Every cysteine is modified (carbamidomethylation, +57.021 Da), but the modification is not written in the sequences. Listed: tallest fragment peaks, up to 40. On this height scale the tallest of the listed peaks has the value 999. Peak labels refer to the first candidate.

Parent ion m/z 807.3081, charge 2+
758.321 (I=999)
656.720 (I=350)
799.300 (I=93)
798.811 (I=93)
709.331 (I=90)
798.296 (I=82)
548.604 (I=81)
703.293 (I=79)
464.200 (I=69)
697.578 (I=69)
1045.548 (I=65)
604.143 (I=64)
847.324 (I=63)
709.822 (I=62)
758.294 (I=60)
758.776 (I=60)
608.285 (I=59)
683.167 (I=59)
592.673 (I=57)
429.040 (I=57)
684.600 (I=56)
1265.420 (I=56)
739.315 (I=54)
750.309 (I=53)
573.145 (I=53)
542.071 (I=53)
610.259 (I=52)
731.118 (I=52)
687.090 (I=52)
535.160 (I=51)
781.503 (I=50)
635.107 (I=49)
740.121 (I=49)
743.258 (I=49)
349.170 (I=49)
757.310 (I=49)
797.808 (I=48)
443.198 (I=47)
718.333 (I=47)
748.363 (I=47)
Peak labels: 349.170: y3, 464.200: y4, 758.321: precursor-H3PO4^2, 798.296: precursor-H2O^2, 847.324: b6, 1265.420: b10
Leading candidate: RKS[Phospho]LS[Phospho]DSESDDSK
Confidence: 30%
Not ruled out: RKSLS[Phospho]DS[Phospho]ESDDSK - 15%; RKSLS[Phospho]DSES[Phospho]DDSK - 15%; RKS[Phospho]LSDS[Phospho]ESDDSK - 10%; something unlisted - 30%
Neutral mass: 1612.602 Da

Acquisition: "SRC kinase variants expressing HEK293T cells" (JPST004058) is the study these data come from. The sample under study is from Homo sapiens. Experimental condition: strain: HEK293T; material: cell lysate; extract: TiO2 phosphopeptide enrichment. The digesting enzyme was trypsin.